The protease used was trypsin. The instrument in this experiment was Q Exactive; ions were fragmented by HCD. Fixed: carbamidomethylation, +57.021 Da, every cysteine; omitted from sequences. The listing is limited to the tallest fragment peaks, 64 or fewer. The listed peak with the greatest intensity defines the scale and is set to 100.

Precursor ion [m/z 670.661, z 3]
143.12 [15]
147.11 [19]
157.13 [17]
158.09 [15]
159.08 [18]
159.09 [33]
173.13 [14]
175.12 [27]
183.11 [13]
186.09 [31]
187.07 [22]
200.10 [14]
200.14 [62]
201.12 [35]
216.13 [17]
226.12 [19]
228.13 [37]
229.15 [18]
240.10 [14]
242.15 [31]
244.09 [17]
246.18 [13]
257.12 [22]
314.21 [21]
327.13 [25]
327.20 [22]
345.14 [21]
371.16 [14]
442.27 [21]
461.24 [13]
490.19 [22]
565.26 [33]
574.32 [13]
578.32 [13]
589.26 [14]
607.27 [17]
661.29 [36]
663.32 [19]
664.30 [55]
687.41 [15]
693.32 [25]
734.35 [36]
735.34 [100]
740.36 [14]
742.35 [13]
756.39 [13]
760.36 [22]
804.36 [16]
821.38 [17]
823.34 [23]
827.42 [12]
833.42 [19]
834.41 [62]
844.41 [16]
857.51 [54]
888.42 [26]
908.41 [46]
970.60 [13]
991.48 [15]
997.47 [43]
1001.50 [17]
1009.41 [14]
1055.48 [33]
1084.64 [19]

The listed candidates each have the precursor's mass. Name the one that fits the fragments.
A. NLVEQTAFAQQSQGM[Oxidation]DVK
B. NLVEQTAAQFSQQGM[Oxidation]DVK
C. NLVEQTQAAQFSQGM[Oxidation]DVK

B; NLVEQTAAQFSQQGM[Oxidation]DVK.

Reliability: 90%
Ion assignments: {"y1": 147.11, "y2": 246.18, "y5": 565.26, "y6": 693.32, "y7": 821.38, "y8": 908.41, "y9": 1055.48, "b2": 228.13, "b3": 327.20, "b7": 756.39, "b8": 827.42, "y2-NH3": 229.15, "y7-NH3": 804.36, "y8-CH4SO": 844.41, "y9-CH4SO": 991.48, "a2": 200.14}